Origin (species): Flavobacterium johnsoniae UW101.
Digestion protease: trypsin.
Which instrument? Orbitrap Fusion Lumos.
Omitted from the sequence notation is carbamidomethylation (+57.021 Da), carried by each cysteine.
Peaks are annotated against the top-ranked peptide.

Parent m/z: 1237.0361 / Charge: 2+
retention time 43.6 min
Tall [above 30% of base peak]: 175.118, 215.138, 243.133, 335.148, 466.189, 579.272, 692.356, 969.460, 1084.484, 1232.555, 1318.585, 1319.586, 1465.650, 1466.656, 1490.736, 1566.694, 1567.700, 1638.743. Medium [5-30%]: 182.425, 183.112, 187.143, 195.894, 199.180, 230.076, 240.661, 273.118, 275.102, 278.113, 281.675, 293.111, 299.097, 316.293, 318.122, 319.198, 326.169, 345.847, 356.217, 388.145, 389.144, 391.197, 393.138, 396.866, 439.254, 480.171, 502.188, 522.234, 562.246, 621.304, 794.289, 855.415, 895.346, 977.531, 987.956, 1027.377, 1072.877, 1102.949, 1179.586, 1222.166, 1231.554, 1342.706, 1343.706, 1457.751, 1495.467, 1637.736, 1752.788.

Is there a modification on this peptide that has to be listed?
No modifications to list.

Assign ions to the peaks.
175.118 y1
215.138 a2
230.076 int(ND)
243.133 b2
273.118 int(SNA)
275.102 int(EY-H2O)
278.113 int(YN)
293.111 int(EY)
318.122 y2-NH3
335.148 y2
388.145 int(DSNA)
391.197 int(NYI)
393.138 int(YND)
466.189 y3
480.171 int(YNDS)
562.246 y4-NH3
579.272 y4
692.356 y5
855.415 y6
969.460 y7
1084.484 y8
1231.554 y9
1318.585 y10
1319.586 y10 iso1
1465.650 y11
1466.656 y11 iso1
1566.694 y12
1567.700 y12 iso1
1637.736 y13

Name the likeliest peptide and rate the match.
IEYNDSNATFSFDNYILMCR
Posterior probability: 99%
Could also be: none

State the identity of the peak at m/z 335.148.
For m/z 335.148, the assignment is y2: the last 2 residues (CR), charge 1+.